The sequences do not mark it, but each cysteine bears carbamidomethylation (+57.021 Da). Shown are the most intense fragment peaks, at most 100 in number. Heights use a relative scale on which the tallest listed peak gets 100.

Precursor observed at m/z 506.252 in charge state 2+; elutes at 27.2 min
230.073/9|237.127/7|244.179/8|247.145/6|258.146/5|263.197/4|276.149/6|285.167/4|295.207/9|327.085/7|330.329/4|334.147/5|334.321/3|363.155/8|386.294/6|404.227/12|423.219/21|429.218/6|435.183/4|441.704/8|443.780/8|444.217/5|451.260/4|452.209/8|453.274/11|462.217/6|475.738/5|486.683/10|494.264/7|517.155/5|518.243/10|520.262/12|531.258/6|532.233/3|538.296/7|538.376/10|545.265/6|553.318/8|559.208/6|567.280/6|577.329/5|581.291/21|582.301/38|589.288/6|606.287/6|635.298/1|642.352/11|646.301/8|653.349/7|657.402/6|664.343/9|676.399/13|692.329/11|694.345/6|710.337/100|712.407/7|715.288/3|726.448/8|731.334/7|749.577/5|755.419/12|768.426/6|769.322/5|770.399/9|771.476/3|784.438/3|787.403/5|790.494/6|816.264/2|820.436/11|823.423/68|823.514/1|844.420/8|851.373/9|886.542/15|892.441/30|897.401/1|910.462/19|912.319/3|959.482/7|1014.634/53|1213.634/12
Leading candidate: TSLESAFEK [0.99]
Chemical formula: C44H70N10O17
Theoretical neutral mass: 1010.4920 Da
Cleavages seen: 6 of 8
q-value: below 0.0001
Observed mass: 1010.489 Da
Order taken from the database: F7-K9
Annotated peaks: 258.15 y2-H2O; 423.22 y3; 494.26 y4; 518.24 b5; 581.29 y5; 589.29 b6; 692.33 y6-H2O; 710.34 y6; 823.42 y7; 892.44 y8-H2O; 910.46 y8

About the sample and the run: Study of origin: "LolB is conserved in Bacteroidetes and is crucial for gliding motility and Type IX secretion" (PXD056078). Organism: Flavobacterium johnsoniae. The protein sample was treated with trypsin for digestion. The measurements were made on timsTOF Pro.